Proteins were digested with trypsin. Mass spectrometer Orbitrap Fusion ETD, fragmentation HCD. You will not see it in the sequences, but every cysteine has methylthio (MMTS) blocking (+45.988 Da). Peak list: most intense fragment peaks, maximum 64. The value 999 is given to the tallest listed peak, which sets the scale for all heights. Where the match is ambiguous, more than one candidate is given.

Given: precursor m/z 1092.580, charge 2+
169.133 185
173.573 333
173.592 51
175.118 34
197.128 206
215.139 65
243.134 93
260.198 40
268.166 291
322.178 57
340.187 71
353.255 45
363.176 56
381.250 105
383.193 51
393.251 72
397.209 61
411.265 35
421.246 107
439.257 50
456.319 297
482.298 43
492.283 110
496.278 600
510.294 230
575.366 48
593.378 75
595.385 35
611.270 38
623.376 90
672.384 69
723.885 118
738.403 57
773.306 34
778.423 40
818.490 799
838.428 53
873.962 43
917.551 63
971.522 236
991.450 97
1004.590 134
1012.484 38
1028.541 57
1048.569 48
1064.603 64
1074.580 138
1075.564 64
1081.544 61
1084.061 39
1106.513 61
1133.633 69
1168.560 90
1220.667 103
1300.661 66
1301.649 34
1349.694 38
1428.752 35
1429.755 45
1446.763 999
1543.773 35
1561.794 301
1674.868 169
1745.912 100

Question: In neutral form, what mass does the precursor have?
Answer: 2183.145 Da, which is the difference m/z − 1.00728 multiplied by 2.

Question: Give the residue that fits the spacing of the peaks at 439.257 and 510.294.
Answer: Spacing 71.037 -> alanine (A), residue mass 71.037.

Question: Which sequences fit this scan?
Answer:
- ELPVALDPESESVPQHPVIK (0.99)

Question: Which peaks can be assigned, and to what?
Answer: 260.198: y(2); 456.319: y(4); 593.378: y(5); 818.490: y(7); 917.551: y(8); 1004.590: y(9); 1133.633: y(10); 1220.667: y(11); 1446.763: y(13); 723.885: y(13)^2+; 1561.794: y(14); 1674.868: y(15); 1745.912: y(16); 971.522: y(18)^2+; 243.134: b(2); 340.187: b(3); 439.257: b(4); 510.294: b(5); 623.376: b(6); 738.403: b(7); 1428.752: y(13)-18; 1543.773: y(14)-18; 322.178: b(3)-18; 421.246: b(4)-18; 492.283: b(5)-18; 215.139: a(2); 482.298: a(5); 595.385: a(6); 1084.061: p-17^2+; 169.133: int(PV-28); 197.128: int(PV); 268.166: int(PVA); 363.176: int(PQH); 381.250: int(LPVA); 397.209: int(ALDP); 496.278: int(PVALD); 672.384: int(PQHPVI); 1429.755: y(13)-18 isotope

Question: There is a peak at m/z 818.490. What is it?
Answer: mz=818.490; ion=y(7); description=the last 7 residues (PQHPVIK), charge 1+

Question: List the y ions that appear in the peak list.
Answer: y2, y4, y5, y7, y8, y9, y10, y11, y13, y14, y15, y16 and y18.